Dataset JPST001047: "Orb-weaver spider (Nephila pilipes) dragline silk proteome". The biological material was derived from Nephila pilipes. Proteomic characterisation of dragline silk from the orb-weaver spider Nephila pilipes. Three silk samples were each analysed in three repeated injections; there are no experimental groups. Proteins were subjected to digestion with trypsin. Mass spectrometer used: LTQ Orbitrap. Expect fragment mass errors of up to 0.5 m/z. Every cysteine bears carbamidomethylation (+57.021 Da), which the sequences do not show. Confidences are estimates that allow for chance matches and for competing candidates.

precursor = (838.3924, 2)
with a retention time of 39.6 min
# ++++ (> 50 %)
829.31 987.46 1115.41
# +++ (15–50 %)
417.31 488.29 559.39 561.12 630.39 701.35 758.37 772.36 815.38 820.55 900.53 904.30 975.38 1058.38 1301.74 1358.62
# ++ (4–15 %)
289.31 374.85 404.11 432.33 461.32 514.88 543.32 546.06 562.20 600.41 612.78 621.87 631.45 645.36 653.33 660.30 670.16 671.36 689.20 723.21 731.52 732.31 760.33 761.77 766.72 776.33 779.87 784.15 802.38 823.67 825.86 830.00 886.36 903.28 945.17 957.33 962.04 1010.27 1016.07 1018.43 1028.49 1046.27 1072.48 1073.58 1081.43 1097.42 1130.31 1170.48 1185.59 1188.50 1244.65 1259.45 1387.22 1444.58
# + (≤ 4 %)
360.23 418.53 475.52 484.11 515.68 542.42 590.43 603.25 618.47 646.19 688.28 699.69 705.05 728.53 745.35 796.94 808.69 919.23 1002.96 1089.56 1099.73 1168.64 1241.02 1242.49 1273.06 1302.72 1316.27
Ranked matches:
1. PGYGGEGASGAAAAAAGAGGR (confident)
Chemical formula: C68H106N24O26; Monoisotopic mass: 1674.7710 Da; Share of listed intensity explained: 72%; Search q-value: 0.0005; Protein match: Major ampullate spidroin 3C variant 1 (MaSp3C1, A0A8X6USJ2); Organism: Nephila pilipes; Measured neutral mass: 1674.770 Da; Specificity: one end was not made by the enzyme
Peak identities: y3+ at 289.31, y4+ at 360.23, a5+ at 404.11, y5+ at 417.31, b5+ at 432.33, y6+ at 488.29, b6-H2O+ at 543.32, y7+ at 559.39, b6+ at 561.12, b6+ M+1 at 562.20, y8+ at 630.39, y8+ M+1 at 631.45, b8-H2O+ at 671.36, b8+ at 689.20, y9+ at 701.35, b9-H2O+ at 758.37, y10+ at 772.36, b9+ at 776.33, b10-H2O+ at 815.38, parent-H2O++ at 829.31, b11-H2O+ at 886.36, y12+ at 900.53, b11+ at 904.30, b12-H2O+ at 957.33, b12+ at 975.38, y13+ at 987.46, b13-H2O+ at 1028.49, b13+ at 1046.27, y14+ at 1058.38, y15-H2O+ at 1097.42, y15+ at 1115.41, b15-H2O+ at 1170.48, b15+ at 1188.50, y16+ at 1244.65, b16+ at 1259.45, y17+ at 1301.74, y17+ M+1 at 1302.72, y18+ at 1358.62, b19+ at 1444.58